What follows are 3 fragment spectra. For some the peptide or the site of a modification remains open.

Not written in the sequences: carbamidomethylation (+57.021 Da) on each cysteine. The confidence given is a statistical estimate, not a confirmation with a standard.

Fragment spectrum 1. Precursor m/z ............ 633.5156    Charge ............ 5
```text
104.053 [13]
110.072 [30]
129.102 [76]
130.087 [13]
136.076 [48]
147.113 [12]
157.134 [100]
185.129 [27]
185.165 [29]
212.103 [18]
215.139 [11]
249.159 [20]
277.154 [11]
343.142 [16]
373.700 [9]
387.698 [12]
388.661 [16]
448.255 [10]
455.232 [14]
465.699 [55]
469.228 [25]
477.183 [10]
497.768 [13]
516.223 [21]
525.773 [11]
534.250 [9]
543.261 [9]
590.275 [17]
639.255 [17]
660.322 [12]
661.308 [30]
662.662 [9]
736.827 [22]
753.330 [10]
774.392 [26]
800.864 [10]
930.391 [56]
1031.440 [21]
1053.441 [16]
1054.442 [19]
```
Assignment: no peptide assigned
Observed mass: 3162.542 Da

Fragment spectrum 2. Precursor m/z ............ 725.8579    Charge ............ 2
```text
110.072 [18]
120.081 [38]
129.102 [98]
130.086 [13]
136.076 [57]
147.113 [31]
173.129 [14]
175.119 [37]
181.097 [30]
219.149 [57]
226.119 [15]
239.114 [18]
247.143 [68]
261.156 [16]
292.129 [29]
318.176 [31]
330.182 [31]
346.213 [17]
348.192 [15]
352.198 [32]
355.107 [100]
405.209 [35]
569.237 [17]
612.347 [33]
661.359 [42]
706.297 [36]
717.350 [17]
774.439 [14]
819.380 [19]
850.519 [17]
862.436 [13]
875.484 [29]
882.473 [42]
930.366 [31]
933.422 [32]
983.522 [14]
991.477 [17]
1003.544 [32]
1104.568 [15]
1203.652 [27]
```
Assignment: CPN(-17.03)LTHLNLSGNK
Posterior probability: 75%
Also possible: nothing close
Observed mass: 1449.701 Da
Annotated peaks:
```text
110.072 [18] <imm(H)>
120.081 [38] <?>
129.102 [98] <y1-H2O>
130.086 [13] <y1-NH3>
136.076 [57] <?>
147.113 [31] <y1>
173.129 [14] <?>
175.119 [37] <?>
181.097 [30] <?>
219.149 [57] <?>
226.119 [15] <?>
239.114 [18] <?>
247.143 [68] <?>
261.156 [16] <y2>
292.129 [29] <?>
318.176 [31] <y3>
330.182 [31] <?>
346.213 [17] <?>
348.192 [15] <?>
352.198 [32] <int(LTH)>
355.107 [100] <b3>
405.209 [35] <y4>
569.237 [17] <b5>
612.347 [33] <?>
661.359 [42] <?>
706.297 [36] <b6>
717.350 [17] <precursor-NH3^2+>
774.439 [14] <?>
819.380 [19] <b7>
850.519 [17] <?>
862.436 [13] <?>
875.484 [29] <?>
882.473 [42] <y8>
930.366 [31] <?>
933.422 [32] <b8>
983.522 [14] <y9>
991.477 [17] <?>
1003.544 [32] <?>
1104.568 [15] <?>
1203.652 [27] <?>
```

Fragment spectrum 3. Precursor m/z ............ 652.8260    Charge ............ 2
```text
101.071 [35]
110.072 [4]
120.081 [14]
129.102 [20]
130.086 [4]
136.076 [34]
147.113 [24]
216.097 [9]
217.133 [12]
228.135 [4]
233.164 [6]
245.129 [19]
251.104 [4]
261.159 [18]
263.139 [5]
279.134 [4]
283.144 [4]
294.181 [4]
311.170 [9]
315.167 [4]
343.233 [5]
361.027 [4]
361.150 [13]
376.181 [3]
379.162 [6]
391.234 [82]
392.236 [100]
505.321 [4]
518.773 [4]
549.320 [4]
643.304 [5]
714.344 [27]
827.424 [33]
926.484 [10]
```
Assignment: YSQVLAN(-17.03)GLDNK
Posterior probability: 70%
Also possible: nothing close
Observed mass: 1303.637 Da
Annotated peaks:
```text
101.071 [35] <imm(Q)>
110.072 [4] <?>
120.081 [14] <?>
129.102 [20] <y1-H2O>
130.086 [4] <y1-NH3>
136.076 [34] <imm(Y)>
147.113 [24] <y1>
216.097 [9] <?>
217.133 [12] <?>
228.135 [4] <?>
233.164 [6] <?>
245.129 [19] <?>
251.104 [4] <b2>
261.159 [18] <y2>
263.139 [5] <?>
279.134 [4] <?>
283.144 [4] <?>
294.181 [4] <?>
311.170 [9] <?>
315.167 [4] <int(SQV)>
343.233 [5] <?>
361.027 [4] <?>
361.150 [13] <b3-H2O>
376.181 [3] <y3>
379.162 [6] <b3>
391.234 [82] <?>
392.236 [100] <?>
505.321 [4] <?>
518.773 [4] <y10-H2O^2+>
549.320 [4] <?>
643.304 [5] <y6>
714.344 [27] <y7>
827.424 [33] <y8>
926.484 [10] <y9>
```

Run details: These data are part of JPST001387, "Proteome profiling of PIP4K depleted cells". The sample was obtained from Homo sapiens. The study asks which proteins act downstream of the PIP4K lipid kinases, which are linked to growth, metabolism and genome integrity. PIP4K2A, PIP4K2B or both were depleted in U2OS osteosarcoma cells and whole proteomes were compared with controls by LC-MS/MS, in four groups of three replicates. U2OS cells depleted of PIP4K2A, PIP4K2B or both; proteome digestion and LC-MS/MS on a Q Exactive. Cleavage enzyme: trypsin. Note that the instrument was Q Exactive.